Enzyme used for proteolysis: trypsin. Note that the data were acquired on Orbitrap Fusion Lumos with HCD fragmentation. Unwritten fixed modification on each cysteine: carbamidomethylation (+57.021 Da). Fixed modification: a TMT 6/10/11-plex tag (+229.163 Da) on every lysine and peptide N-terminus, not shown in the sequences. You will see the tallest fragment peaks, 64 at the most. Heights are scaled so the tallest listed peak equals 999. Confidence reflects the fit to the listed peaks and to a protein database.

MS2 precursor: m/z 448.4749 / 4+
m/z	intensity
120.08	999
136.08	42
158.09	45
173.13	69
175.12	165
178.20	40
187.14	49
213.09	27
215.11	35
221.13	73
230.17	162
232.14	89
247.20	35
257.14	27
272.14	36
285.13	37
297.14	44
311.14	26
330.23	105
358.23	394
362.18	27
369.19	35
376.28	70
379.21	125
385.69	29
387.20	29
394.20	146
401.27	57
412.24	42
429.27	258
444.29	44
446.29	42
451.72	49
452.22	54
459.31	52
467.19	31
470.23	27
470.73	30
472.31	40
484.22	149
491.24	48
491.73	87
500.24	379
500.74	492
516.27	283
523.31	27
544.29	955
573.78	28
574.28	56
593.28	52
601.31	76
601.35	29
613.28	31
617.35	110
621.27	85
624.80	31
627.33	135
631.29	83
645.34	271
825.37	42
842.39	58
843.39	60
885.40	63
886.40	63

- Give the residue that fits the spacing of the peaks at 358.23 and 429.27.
  Gap: 71.04 | Match: alanine (A) | Residue mass: 71.04

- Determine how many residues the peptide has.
  Peptide length = 13 residues.

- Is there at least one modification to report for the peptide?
  Negative.

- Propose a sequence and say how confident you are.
  * QADTFPDRDHFGR: 99%

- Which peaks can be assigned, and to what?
  * 120.08 = Imm-F
* 158.09 = y1-NH3
* 175.12 = y1
* 213.09 = internal PD
* 215.11 = y2-NH3
* 230.17 = intact tag
* 232.14 = y2
* 257.14 = internal HF-CO
* 272.14 = internal DR
* 285.13 = internal HF
* 330.23 = a1
* 358.23 = b1
* 362.18 = y3-NH3
* 369.19 = internal PDR
* 379.21 = y3
* 385.69 = y6-NH3^2
* 394.20 = y6^2
* 401.27 = a2
* 412.24 = b2-NH3
* 429.27 = b2
* 451.72 = y7^2
* 452.22 = y7^2 M+1
* 484.22 = internal PDRD
* 491.24 = y8-H2O^2
* 491.73 = y8-NH3^2
* 500.24 = y8^2
* 516.27 = y4
* 544.29 = b3
* 573.78 = y9^2
* 613.28 = y5-H2O
* 617.35 = a4
* 621.27 = internal PDRDH
* 627.33 = b4-H2O
* 631.29 = y5
* 645.34 = b4
* 885.40 = y7-NH3
* 886.40 = y7-NH3 M+1

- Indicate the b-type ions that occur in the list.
  b1, b2, b3 and b4.

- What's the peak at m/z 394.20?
  m/z 394.20 is assigned as y6^2, that is, the last 6 residues (RDHFGR), charge 2+.